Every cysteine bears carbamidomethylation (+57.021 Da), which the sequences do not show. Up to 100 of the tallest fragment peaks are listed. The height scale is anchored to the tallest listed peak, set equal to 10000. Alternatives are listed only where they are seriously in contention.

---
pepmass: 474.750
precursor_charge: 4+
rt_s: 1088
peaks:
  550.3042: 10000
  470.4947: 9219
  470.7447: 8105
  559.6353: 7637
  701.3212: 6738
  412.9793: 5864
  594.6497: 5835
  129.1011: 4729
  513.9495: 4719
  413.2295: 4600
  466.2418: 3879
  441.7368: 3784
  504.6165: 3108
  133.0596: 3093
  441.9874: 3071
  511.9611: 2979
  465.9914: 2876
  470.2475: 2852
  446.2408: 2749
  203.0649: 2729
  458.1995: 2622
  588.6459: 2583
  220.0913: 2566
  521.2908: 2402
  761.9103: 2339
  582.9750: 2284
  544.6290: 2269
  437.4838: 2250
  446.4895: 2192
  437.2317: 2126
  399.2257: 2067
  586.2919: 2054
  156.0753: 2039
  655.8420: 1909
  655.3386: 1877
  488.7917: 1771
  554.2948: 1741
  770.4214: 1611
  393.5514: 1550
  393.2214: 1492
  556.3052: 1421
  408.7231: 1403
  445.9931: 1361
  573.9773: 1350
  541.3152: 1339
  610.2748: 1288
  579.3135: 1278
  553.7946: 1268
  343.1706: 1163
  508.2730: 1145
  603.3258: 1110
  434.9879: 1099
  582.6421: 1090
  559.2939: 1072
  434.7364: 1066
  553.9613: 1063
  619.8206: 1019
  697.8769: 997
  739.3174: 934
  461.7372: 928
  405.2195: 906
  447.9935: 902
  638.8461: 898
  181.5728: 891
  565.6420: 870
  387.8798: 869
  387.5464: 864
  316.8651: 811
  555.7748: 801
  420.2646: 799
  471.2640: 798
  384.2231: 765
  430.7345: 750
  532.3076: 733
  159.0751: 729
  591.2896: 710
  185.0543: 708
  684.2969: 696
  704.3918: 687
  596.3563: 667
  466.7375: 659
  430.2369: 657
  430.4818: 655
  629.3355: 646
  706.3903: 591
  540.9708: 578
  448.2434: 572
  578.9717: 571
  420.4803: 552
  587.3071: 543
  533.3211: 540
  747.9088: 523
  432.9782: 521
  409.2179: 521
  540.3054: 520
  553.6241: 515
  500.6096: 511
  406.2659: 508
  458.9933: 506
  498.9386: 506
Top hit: DARDKDSIRRVVQHSN
Confidence in the match: 0.99
Mods: none | Calculated mass: 1894.9722 Da | Matched intensity: 39% | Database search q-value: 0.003 | Source protein: NADH dehydrogenase [ubiquinone] 1 alpha subcomplex subunit 9, mitochondrial (NDUFA9, Q16795) | Species: Homo sapiens
Peak identities: 133.06 y1; 220.09 y2; 399.23 y10^3+; 655.84 y11^2+; 445.99 y15^4+; 343.17 b3; 458.20 b4; 586.29 b5; 701.32 b6; 405.22 b10^3+; 706.39 b12^2+; 471.26 b12^3+; 770.42 b13^2+; 513.95 b13^3+; 559.64 b14^3+; 588.65 b15^3+; 203.06 y2-NH3; 684.30 b6-NH3; 697.88 b12-NH3^2+; 761.91 b13-NH3^2+; 159.08 a2; 470.25 p-H2O^4+; 470.49 p-NH3^4+; 446.24 y15^4+ iso1; 446.49 y15^4+ iso2; 470.74 p-NH3^4+ iso1

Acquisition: The sample was sourced from Homo sapiens. Peptides were generated by digestion with chymotrypsin. Which instrument and fragmentation? Orbitrap Eclipse and HCD.